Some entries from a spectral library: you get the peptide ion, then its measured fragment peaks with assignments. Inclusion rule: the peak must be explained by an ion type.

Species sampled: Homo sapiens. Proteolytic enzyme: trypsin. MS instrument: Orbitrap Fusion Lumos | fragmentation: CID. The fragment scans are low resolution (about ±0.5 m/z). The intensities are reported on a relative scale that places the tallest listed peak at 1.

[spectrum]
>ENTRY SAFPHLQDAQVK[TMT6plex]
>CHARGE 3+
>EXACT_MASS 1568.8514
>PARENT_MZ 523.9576
159.02 0.03 = b2; 302.17 0.13 = y3^2
306.09 0.09 = b3; 376.26 1.00 = y1
377.31 0.09 = y1+i; 450.37 0.15 = y6-18^2
459.26 0.04 = y6^2; 471.34 0.20 = y10^3
475.36 0.81 = y2; 476.37 0.11 = y2+i
484.37 0.24 = b9^2; 517.93 0.25 = prec-18^3
539.35 0.32 = b10-18^2; 548.36 0.71 = b10^2
584.42 0.41 = y8^2; 588.89 0.21 = b11-18^2
597.92 0.65 = b11^2; 603.43 0.16 = y3
604.38 0.04 = y3+i; 632.95 0.30 = y9^2
706.57 0.36 = y10^2; 781.38 0.03 = b7
896.35 0.04 = b8; 967.47 0.14 = b9
1095.61 0.08 = b10
Assignment confidence: 0.99

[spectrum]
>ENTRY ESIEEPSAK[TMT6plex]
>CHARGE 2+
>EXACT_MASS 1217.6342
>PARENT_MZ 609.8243
312.17 0.07 = b3-18; 316.14 0.04 = y4^2
376.24 0.13 = y1; 441.20 0.06 = b4-18
442.16 0.02 = b4-18+i; 447.28 0.03 = y2
459.16 0.05 = b4; 501.77 0.04 = y7^2
534.30 0.04 = y3; 535.37 0.02 = y3+i
570.25 0.20 = b5-18; 571.31 0.04 = b5-18+i
588.25 0.33 = b5; 589.21 0.05 = b5+i
600.86 0.15 = prec-18^2; 631.37 1.00 = y4
632.32 0.15 = y4+i; 742.41 0.12 = y5-18
760.38 0.12 = y5; 761.32 0.03 = y5+i
843.40 0.03 = b8; 889.49 0.08 = y6
890.45 0.01 = y6+i
Assignment confidence: 0.99